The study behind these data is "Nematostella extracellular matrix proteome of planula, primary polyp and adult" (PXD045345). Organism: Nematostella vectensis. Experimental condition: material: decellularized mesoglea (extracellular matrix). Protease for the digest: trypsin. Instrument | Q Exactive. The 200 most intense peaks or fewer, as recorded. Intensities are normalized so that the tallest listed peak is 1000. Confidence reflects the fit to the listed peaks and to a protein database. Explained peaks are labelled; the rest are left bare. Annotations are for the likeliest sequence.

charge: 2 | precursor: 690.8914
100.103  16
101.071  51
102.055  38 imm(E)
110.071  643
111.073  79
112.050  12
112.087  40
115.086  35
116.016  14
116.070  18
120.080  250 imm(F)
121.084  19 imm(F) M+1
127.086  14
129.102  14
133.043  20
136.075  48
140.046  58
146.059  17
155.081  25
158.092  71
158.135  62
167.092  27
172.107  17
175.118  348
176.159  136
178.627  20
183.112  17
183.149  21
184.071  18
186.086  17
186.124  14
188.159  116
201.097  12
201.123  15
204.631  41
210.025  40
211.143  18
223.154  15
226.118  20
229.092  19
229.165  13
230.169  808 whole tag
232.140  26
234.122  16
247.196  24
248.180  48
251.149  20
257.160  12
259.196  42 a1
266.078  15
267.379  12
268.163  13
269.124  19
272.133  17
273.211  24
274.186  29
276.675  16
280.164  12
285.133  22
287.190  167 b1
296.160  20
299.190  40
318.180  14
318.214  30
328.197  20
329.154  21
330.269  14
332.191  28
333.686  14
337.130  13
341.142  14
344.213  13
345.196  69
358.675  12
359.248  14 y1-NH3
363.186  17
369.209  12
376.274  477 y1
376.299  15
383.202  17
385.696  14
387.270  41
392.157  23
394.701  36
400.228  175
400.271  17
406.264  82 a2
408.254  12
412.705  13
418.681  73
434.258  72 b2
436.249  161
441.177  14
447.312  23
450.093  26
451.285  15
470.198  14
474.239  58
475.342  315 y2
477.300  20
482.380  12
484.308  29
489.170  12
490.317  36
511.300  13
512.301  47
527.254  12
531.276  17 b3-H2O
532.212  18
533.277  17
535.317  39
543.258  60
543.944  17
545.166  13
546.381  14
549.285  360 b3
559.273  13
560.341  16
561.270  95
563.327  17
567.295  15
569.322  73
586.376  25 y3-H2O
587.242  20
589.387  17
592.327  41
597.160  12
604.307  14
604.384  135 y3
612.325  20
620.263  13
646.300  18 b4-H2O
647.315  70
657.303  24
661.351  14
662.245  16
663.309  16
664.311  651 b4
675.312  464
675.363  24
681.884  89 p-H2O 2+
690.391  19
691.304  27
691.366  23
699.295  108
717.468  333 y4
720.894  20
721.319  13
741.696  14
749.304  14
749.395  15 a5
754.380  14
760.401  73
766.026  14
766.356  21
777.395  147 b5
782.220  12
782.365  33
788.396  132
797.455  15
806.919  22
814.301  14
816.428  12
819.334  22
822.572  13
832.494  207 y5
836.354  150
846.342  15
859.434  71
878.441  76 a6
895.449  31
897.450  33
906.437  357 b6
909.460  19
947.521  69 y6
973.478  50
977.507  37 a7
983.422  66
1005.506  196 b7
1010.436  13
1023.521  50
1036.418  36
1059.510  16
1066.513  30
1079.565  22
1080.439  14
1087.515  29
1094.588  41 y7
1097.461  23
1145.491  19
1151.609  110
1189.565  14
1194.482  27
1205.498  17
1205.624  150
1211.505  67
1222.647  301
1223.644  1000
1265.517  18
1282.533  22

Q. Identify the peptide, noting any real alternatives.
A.
#1 (tmt)-GFDDLEVK(tmt) (prob. 99%)

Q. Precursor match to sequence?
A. Calculation gives m/z 690.8924, hence an error of -1.4 ppm.